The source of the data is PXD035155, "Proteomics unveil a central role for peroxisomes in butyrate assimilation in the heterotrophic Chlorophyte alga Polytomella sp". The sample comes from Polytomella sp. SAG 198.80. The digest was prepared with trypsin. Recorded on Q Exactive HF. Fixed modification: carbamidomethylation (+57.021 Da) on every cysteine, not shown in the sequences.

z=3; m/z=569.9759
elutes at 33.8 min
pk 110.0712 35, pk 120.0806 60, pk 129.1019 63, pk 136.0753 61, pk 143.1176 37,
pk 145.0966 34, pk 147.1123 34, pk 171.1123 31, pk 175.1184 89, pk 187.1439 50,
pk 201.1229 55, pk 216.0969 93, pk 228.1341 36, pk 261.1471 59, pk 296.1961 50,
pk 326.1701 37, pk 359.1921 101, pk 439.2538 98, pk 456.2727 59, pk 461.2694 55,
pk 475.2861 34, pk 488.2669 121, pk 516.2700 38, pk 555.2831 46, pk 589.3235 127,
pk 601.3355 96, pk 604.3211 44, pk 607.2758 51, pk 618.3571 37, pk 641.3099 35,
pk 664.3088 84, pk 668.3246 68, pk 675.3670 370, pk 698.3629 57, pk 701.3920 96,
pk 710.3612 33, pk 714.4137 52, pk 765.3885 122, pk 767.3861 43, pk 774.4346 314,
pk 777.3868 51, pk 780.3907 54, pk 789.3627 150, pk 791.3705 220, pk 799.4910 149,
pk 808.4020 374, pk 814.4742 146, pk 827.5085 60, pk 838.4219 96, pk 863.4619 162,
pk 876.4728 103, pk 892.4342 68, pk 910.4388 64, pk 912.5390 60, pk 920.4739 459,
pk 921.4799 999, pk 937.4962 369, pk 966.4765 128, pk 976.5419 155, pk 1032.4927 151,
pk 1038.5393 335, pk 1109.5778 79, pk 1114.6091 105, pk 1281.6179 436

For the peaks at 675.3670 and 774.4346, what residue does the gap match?
Spacing 99.0676 -> valine (V), residue mass 99.0684.

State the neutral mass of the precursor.
The value is 1706.906 Da, the product of (m/z − 1.00728) and 3.

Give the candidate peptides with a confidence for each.
VTLLGDATYVAEEAKK
Conf.: 0.99

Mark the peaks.
m/z 920.4739: y8-17
m/z 1281.6179: y12
m/z 675.3670: y6
m/z 937.4962: y8
m/z 1038.5393: y9
m/z 774.4346: y7
m/z 1109.5778: y10
m/z 129.1019: y1-18
m/z 136.0753: Y immonium
m/z 201.1229: b2
m/z 296.1961: b3-18
m/z 604.3211: y5
m/z 641.3099: y12^2
m/z 147.1123: y1
m/z 475.2861: y4

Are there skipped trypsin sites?
It contains 1, located after K15.

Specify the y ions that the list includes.
y1, y4, y5, y6, y7, y8, y9, y10 and y12.

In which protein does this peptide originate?
Phosphate acetyltransferase (PPAR00522_LOCUS16379, A0A7S0VCB8, Polytomella parva), residues 295 to 310.